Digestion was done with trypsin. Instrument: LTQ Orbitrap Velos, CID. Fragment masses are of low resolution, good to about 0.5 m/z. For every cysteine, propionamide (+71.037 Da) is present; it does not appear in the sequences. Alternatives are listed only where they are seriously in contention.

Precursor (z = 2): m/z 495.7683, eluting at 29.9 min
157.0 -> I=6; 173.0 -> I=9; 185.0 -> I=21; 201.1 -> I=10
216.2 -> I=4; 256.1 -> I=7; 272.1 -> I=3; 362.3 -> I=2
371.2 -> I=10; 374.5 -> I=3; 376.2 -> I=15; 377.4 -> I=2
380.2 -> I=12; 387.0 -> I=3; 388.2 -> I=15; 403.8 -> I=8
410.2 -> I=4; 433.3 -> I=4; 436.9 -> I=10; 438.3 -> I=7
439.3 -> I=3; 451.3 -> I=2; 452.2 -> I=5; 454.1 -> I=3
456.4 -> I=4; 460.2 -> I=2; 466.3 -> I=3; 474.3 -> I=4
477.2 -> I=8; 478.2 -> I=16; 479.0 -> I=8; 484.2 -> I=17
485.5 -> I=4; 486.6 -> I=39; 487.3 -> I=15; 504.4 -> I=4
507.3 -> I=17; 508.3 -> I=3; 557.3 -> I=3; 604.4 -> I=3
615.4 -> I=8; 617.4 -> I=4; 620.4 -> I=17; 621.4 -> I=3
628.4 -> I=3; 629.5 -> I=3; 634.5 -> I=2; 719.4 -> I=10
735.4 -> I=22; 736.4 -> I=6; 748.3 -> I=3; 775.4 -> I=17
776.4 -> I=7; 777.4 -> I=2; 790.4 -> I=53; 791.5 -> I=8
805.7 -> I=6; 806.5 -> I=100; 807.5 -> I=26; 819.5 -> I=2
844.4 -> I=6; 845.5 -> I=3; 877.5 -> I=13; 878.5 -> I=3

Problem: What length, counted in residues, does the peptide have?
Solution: It has 9 residues.

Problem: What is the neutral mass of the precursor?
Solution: It comes to 989.522 Da, via (m/z − 1.00728) × 2.

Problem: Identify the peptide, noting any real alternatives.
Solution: LAADIMTQK [secure]

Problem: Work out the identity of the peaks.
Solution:
376.2 → y3
507.3 → y4
620.4 → y5
735.4 → y6
806.5 → y7
403.8 → y7++
877.5 → y8
185.0 → b2
256.1 → b3
371.2 → b4
484.2 → b5
615.4 → b6
844.4 → b8
466.3 → b5-H2O
157.0 → a2
486.6 → p-H2O++
508.3 → y4 isotope
621.4 → y5 isotope
736.4 → y6 isotope
807.5 → y7 isotope
845.5 → b8 isotope
878.5 → y8 isotope

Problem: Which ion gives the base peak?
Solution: Identity of m/z 806.5: y7 - the last 7 residues (ADIMTQK), charge 1+.

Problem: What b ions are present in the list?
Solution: b2, b3, b4, b5, b6 and b8.

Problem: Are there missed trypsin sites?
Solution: None were missed.